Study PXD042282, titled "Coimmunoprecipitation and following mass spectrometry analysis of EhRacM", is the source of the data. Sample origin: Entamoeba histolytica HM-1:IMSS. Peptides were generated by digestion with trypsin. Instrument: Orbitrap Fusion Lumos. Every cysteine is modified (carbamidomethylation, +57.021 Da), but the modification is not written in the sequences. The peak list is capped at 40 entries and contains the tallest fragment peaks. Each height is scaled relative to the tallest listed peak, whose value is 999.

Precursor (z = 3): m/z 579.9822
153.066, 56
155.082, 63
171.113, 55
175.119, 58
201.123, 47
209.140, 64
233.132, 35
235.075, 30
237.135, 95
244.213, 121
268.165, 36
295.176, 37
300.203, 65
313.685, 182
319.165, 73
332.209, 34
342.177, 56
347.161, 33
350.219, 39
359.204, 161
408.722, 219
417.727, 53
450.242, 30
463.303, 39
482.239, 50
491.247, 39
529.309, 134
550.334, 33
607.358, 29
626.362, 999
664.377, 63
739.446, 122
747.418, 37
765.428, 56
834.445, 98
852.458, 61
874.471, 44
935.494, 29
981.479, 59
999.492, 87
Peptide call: HVLLSGGTSM(ox)LPGLPSR
Probability: 99%
Calculated monoisotopic mass: 1736.9243 Da
Error: +0.2 ppm
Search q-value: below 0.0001
From protein: Actin-related protein 2 (EHI_111050, C4M5I6)
Organism: Entamoeba histolytica
Identified fragments:
153.066, 56 "?"
155.082, 63 "internal-PG"
171.113, 55 "internal-GL"
175.119, 58 "y(1)"
201.123, 47 "internal-LS"
209.140, 64 "a(2)"
233.132, 35 "?"
235.075, 30 "internal-SM(ox)"
237.135, 95 "b(2)"
244.213, 121 "?"
268.165, 36 "internal-LPG"
295.176, 37 "b(6)-H2O 2+"
300.203, 65 "?"
313.685, 182 "y(6) 2+"
319.165, 73 "?"
332.209, 34 "b(3)-H2O"
342.177, 56 "y(3)-NH3"
347.161, 33 "?"
350.219, 39 "b(3)"
359.204, 161 "y(3)"
408.722, 219 "?"
417.727, 53 "b(9)-H2O 2+"
450.242, 30 "?"
463.303, 39 "b(4)"
482.239, 50 "?"
491.247, 39 "b(10)-H2O 2+"
529.309, 134 "y(5)"
550.334, 33 "b(5)"
607.358, 29 "b(6)"
626.362, 999 "y(6)"
664.377, 63 "b(7)"
739.446, 122 "y(7)"
747.418, 37 "b(8)-H2O"
765.428, 56 "b(8)"
834.445, 98 "b(9)-H2O"
852.458, 61 "b(9)"
874.471, 44 "?"
935.494, 29 "b(10)-CH4SO"
981.479, 59 "b(10)-H2O"
999.492, 87 "b(10)"